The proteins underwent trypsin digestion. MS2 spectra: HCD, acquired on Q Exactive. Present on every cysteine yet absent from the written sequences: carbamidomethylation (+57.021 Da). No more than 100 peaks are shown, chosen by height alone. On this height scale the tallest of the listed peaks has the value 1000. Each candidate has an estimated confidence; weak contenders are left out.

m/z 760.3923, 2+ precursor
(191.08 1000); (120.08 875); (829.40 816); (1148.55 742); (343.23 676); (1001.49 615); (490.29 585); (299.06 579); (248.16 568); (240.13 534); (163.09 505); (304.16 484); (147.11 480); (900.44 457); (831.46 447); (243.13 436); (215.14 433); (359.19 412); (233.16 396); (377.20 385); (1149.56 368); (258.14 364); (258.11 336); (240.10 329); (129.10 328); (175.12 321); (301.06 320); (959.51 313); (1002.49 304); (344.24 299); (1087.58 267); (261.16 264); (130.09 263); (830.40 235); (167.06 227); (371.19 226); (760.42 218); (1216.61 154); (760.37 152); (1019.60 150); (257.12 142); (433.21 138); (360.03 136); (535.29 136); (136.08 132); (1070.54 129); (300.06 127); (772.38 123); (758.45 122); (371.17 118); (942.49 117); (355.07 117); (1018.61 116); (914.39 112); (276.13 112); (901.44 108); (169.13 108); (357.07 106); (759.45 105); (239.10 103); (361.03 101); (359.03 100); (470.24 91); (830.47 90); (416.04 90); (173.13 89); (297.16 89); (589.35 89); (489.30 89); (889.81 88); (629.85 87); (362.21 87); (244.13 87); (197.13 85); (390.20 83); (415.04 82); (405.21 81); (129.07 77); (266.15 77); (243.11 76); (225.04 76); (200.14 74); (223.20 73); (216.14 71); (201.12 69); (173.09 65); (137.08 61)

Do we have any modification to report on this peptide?
Yes, it carries carbamylation on the N-terminus.

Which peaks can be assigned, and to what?
147.11,y1 +K
248.16,y2 +T
377.20,y3 +E
490.29,y4 +L
589.35,y5 +V
831.46,y7 +NQ
959.51,y8 +Q
1087.58,y9 +Q
1216.61,y10 +E
191.08,b1 +(carb)-F
304.16,b2 +L
433.21,b3 +E
129.10,y1-H2O
130.09,y1-NH3
359.19,y3-H2O
942.49,y8-NH3
1070.54,y9-NH3
535.29,y9-H2O²⁺
914.39,b7-NH3
163.09,a1
405.21,a3
371.17,int(QQN)
371.19,int(LEQ)
470.24,int(QNQV)
120.08,imm(F)

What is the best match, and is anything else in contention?
1. (carb)-FLEQQNQVLETK, probability 90%

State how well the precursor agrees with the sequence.
The deviation from the calculated m/z of 760.3912 is +1.5 ppm.